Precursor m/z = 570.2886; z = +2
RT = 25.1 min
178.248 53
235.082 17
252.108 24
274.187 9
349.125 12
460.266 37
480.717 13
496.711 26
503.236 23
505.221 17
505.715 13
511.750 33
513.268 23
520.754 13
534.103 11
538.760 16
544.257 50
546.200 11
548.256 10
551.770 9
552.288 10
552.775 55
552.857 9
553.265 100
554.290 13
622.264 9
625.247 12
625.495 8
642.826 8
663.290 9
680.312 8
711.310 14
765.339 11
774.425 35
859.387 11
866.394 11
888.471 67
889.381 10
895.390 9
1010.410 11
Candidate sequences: {"NHNSQVWRV": "confident, 99%"}
PTMs: none
Error: -0.5 ppm
Matched intensity: 37%
Bond coverage: 6 of 8
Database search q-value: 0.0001
Neutral mass: 1138.563 Da
Explained peaks:
178.248 53 "?"
235.082 17 "b2-NH3"
252.108 24 "b2"
274.187 9 "y2"
349.125 12 "b3-NH3"
460.266 37 "y3"
480.717 13 "?"
496.711 26 "?"
503.236 23 "b8-NH3(2+)"
505.221 17 "?"
505.715 13 "?"
511.750 33 "b8(2+)"
513.268 23 "y8(2+)"
520.754 13 "?"
534.103 11 "?"
538.760 16 "?"
544.257 50 "?"
546.200 11 "?"
548.256 10 "?"
551.770 9 "?"
552.288 10 "?"
552.775 55 "?"
552.857 9 "?"
553.265 100 "?"
554.290 13 "?"
622.264 9 "?"
625.247 12 "?"
625.495 8 "?"
642.826 8 "?"
663.290 9 "b6-NH3"
680.312 8 "b6"
711.310 14 "?"
765.339 11 "?"
774.425 35 "y6"
859.387 11 "?"
866.394 11 "b7"
888.471 67 "y7"
889.381 10 "?"
895.390 9 "?"
1010.410 11 "?"

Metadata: The biological source of the sample is Homo sapiens. The sample: material: CD34-enriched hematopoietic progenitor cells from mobilized blood; clinical group: benign (no hematological malignancy); extract: HLA class I peptides (W6/32 immunoaffinity); method: nano-LC-MS/MS, Orbitrap Fusion Lumos, CID, positive. No enzymatic digestion preceded the measurement of these peptides. MS/MS fragmentation: CID.